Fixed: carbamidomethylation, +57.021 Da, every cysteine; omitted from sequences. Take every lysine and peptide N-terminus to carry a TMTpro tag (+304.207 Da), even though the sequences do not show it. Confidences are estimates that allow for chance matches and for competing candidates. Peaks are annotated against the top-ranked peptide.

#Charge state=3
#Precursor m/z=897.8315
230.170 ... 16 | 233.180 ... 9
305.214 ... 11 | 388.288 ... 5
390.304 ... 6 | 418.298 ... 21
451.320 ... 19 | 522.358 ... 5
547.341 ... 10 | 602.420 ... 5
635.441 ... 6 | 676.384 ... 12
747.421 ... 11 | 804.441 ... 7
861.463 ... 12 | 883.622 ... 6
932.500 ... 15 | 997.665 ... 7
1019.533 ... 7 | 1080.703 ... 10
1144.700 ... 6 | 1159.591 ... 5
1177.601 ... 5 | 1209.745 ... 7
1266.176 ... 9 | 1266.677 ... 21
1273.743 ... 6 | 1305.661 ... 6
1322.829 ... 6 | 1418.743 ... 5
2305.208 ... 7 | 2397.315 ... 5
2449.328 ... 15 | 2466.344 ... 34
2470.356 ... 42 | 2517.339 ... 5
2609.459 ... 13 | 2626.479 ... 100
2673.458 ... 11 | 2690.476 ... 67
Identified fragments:
y1 451.320
y2 883.622
y3 997.665
y4 1144.700
y5 1273.743
b1 418.298
b2 547.341
b3 676.384
b4 747.421
b5 804.441
b6 861.463
b7 932.500
b8 1019.533
b10 1177.601
b11 1305.661
b12 1418.743
y4-CH4SO 1080.703
y5-CH4SO 1209.745
y6-CH4SO 1322.829
b10-H2O 1159.591
a1 390.304
whole tag 305.214
Proposed peptide: LEEAGGASSAQLEM[Oxidation]NKK
Est. probability: 0.99
Alternative assignments: none
Modifications: oxidation on M14
Molecular formula: C96[13C]21H198N24[15N]6O38S
Precursor error: -0.1 ppm
Bonds covered: 15 of 16
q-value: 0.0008
Taxon: Python bivittatus
Stretches of unproven order: S9-A10

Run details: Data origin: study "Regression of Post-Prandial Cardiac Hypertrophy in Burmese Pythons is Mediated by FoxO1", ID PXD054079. Sample species: Python bivittatus. Sample details: material: heart ventricle tissue; mixed: pooled feeding timepoints (TMT multiplex). The digesting enzyme was trypsin. Mass spectrometer used: Q Exactive HF-X. Fragment m/z values are singly charged equivalents where a charge could be assigned, and as recorded otherwise.